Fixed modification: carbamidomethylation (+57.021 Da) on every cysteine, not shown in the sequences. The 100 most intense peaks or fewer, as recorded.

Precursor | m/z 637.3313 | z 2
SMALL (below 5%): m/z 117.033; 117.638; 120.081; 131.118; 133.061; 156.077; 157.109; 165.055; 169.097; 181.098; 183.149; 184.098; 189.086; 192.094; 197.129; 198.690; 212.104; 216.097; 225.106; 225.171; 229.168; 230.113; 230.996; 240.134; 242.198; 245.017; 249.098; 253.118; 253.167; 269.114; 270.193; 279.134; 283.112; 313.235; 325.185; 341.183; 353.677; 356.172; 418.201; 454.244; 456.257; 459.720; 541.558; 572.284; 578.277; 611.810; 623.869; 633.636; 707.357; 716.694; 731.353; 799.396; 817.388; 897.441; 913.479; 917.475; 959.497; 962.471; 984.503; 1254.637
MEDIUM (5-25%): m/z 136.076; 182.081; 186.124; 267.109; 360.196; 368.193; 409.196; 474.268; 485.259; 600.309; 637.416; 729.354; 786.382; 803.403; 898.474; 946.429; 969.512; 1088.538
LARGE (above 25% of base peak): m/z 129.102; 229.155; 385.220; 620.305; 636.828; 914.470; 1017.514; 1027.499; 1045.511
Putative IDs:
1. GKEEREGKMPL - 98%
Calculated mass: 1272.6496 Da
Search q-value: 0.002
Protein match: Galectin (lec-5, G5EFI4)
Neutral mass: 1272.648 Da
Residues the ladder does not order: G1-K2, E4-R5, P10-L11
Ion assignments: b2-17 169.10; b2 186.12; y2 229.16; b6-18^2 356.17; y3 360.20; b5 600.31; b6 729.35; b7 786.38; b8-17 897.44; b8 914.47; y8 959.50; a9 1017.51; b9-18 1027.50; b9 1045.51; y9 1088.54

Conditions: The biological source of the sample is Caenorhabditis elegans. Conditions of this sample: strain: syp-4::ha(ie29); gfp::cosa-1(meIs8); genotype: HA-tagged SYP-4, GFP-tagged COSA-1; material: meiotic nuclei from germline; time: young adult (48 hours after L1); medium: peptone-enriched nematode growth medium with E. coli OP50; treatment: bait: anti-HA antibody (SYP-4::HA); extract: anti-HA immunoprecipitation, in-gel digestion. Proteolysis was carried out with chymotrypsin.